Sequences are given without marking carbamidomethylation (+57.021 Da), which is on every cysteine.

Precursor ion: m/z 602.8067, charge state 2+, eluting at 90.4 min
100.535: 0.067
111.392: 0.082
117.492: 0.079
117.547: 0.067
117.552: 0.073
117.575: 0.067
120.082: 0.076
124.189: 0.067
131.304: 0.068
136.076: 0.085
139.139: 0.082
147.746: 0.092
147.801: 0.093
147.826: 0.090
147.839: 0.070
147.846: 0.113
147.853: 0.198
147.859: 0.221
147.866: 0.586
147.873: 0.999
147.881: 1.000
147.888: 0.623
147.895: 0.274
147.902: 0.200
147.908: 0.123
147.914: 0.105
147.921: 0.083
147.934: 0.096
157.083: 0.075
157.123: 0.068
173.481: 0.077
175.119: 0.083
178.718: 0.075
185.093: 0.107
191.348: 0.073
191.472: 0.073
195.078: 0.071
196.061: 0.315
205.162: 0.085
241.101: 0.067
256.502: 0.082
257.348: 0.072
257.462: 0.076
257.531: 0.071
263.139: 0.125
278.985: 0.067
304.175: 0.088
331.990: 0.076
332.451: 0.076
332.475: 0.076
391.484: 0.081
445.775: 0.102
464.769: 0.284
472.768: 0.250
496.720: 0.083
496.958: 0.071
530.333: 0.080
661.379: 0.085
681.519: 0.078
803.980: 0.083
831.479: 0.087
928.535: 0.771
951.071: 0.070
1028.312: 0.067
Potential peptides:
#1 EM[Oxidation]PGLMELIR, 0.90
PTMs: oxidation on M2; Elemental formula: C51H89N13O16S2; Mass error: -0.3 ppm; Bond coverage: 5 of 9; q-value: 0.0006; From protein: Adenosylhomocysteinase (ahcY, Q72EH1); Location: 37-46; Protein's organism: Nitratidesulfovibrio vulgaris; Measured neutral mass: 1203.599 Da; Stretches of unproven order: E1-M2, G4-L5, E7-I9
Peak assignments: {"y1": 175.119, "y4": 530.333, "y5": 661.379, "y7": 831.479, "y8": 928.535, "y8++": 464.769}

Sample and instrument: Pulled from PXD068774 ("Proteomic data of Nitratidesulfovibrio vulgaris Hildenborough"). The sample under study is from Nitratidesulfovibrio vulgaris str. Hildenborough. Recorded for this sample: strain: Hildenborough DSM 644; material: whole cell pellet; treatment: no sulfamethoxazole; dose: 0 µM; medium: hydrogen, acetate, sulfate; time: day 31, late stationary phase; extract: tryptic digest of crude extract. The protease used was trypsin. For these measurements the instrument was Orbitrap Fusion and fragmentation was done by HCD.